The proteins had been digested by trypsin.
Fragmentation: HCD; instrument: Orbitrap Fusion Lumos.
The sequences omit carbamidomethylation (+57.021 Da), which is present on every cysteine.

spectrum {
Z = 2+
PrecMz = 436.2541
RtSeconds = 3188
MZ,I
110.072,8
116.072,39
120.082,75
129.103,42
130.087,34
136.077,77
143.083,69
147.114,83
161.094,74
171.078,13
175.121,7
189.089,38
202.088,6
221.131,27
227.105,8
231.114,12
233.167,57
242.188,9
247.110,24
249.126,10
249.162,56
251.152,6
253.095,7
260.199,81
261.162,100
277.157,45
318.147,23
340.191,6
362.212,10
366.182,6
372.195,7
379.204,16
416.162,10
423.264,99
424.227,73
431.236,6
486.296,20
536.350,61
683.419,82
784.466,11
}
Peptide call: STFIYIK (98%)
Formula: C43H66N8O11; Theoretical neutral mass: 870.4851 Da; Mass error: +9.8 ppm; Intensity explained: 83%; Bonds covered: 6 of 6; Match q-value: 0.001; Measured neutral mass: 870.494 Da; Order not shown by the fragments: none
Marked peaks:
immonium F: 120.082
y1-H2O: 129.103
y1-NH3: 130.087
immonium Y: 136.077
y1: 147.114
a2: 161.094
b2-H2O: 171.078
b2: 189.089
TF-CO internal: 221.131
TF-H2O internal: 231.114
FI-CO internal: 233.167
y2-H2O: 242.188
TF internal: 249.126
IY-CO internal: 249.162
y2: 260.199
FI internal: 261.162
IY internal: 277.157
b3-H2O: 318.147
TFI internal: 362.212
y3: 423.264
FIY internal: 424.227
b4-H2O: 431.236
y4: 536.350
y5: 683.419
y6: 784.466